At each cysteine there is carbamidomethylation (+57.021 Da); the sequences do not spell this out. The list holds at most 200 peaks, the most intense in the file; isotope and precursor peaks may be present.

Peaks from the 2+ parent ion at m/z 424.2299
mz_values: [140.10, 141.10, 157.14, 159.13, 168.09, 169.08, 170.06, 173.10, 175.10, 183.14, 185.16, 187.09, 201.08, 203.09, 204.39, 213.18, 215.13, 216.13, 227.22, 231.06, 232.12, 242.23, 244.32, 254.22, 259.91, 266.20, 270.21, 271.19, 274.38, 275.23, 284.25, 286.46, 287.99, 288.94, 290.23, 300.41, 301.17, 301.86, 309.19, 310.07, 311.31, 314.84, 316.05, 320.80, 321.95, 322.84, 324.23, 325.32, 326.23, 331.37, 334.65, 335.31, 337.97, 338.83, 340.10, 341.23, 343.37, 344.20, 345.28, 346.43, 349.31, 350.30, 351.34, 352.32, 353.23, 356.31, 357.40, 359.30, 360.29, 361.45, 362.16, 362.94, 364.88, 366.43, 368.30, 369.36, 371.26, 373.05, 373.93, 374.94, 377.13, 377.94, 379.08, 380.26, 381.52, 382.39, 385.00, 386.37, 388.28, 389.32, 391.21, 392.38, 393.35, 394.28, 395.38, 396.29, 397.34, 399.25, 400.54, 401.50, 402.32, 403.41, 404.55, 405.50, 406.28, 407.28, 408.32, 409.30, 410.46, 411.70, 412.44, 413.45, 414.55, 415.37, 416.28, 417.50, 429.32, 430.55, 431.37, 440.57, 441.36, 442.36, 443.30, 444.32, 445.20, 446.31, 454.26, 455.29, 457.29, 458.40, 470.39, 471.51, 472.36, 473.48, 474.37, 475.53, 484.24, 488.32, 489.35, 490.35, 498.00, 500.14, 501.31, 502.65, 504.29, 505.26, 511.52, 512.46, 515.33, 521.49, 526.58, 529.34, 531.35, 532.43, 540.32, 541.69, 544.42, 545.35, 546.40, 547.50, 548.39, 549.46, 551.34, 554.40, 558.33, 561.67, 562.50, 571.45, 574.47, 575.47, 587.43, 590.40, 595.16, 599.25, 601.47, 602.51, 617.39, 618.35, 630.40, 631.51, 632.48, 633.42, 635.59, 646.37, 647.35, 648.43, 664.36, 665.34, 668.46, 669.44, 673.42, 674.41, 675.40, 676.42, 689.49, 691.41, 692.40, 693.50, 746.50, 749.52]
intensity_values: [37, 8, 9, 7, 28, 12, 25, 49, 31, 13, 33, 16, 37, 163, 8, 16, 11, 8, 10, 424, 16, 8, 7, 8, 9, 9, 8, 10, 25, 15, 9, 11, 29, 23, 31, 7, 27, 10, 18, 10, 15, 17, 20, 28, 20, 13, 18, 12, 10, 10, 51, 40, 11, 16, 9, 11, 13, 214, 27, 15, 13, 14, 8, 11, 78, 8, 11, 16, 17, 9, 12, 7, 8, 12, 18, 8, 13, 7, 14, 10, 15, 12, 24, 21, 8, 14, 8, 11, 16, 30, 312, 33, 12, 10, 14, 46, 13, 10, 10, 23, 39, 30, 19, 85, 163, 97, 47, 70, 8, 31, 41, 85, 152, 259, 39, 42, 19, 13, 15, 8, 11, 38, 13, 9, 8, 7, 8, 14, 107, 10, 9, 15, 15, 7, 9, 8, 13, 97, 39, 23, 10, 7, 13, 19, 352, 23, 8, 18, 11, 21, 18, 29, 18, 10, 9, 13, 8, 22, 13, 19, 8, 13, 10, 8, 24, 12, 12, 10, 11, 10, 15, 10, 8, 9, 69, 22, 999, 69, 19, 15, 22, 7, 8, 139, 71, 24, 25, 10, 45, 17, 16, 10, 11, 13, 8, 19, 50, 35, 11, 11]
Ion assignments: 175.10 -> y1 | 290.23 -> y2 | 391.21 -> y3 | 504.29 -> y4 | 617.39 -> y5 | 231.06 -> b2 | 344.20 -> b3 | 457.29 -> b4 | 558.33 -> b5 | 203.09 -> a2 | 415.37 -> p-H2O^2 | 392.38 -> y3 isotope | 458.40 -> b4 isotope | 505.26 -> y4 isotope | 618.35 -> y5 isotope
Assignment: TELITDR
Estimated confidence: 99%
PTMs: none; Molecular formula: C35H62N10O14; Precursor mass error: +0.6 ppm; Intensity explained: 43%; Bonds covered: 5 of 6; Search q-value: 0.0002; Measured neutral mass: 846.445 Da

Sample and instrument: Derived from Mycobacterium tuberculosis variant bovis BCG. Experimental condition: strain: BCG; material: membrane vesicles; extract: SDS-PAGE in-gel tryptic digest. Proteins were digested with trypsin. The data come from LTQ Orbitrap Velos Pro. Fragments were measured at unit resolution, so match them within 0.5 m/z.